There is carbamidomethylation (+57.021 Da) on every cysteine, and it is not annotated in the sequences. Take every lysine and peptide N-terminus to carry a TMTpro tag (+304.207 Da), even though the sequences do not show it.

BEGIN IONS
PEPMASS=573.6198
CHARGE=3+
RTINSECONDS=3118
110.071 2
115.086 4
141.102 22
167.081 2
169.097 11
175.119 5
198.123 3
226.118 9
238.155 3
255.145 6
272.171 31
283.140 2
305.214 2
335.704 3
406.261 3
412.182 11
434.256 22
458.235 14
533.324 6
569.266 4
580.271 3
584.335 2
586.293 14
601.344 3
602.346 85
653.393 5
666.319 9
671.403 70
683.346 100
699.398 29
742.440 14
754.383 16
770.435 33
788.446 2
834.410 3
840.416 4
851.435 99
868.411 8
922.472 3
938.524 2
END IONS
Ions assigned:
y1 +R	175.119
y2 +P	272.171
y4 +GE	458.235
y5 +Q	586.293
y6 +P	683.346
y7 +A	754.383
y8 +P	851.435
y9 +A	922.472
b1 +E	434.256
b2 +V	533.324
b5 +S[Phospho]PA	868.411
y2-NH3	255.145
y5-NH3	569.266
y6-NH3	666.319
y8-NH3	834.410
b3-H3PO4	602.346
b4-H3PO4	699.398
b5-H3PO4	770.435
b7-H3PO4	938.524
a1	406.261
a5	840.416
PA-CO internal	141.102
PA internal	169.097
PQ-CO internal	198.123
PQ internal	226.118
PQG internal	283.140
PQGE internal	412.182
PAPQGE internal	580.271
whole tag	305.214
Best hit: EVS[Phospho]PAPAPQGEPR (confident)
PTMs: phosphorylation on S3
Calculated mass: 1717.8361 Da
Error: +0.9 ppm
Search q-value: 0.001
Source protein: PHD and RING finger domain-containing protein 1 (Phrf1, Q63625)
Protein's organism: Rattus norvegicus
Order not fixed by the main ion series: S3-P4, G10-E11

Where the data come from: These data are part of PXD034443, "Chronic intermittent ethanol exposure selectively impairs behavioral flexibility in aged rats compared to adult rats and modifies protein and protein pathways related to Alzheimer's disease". The analysed material came from Rattus norvegicus. Recorded for this sample: material: hippocampus; time: aged (70 weeks old at start); extract: phosphopeptide enrichment; tmt mix: ethanol gavage and water gavage rats; fraction: 11. Cleaved with trypsin. Which instrument? Q Exactive HF.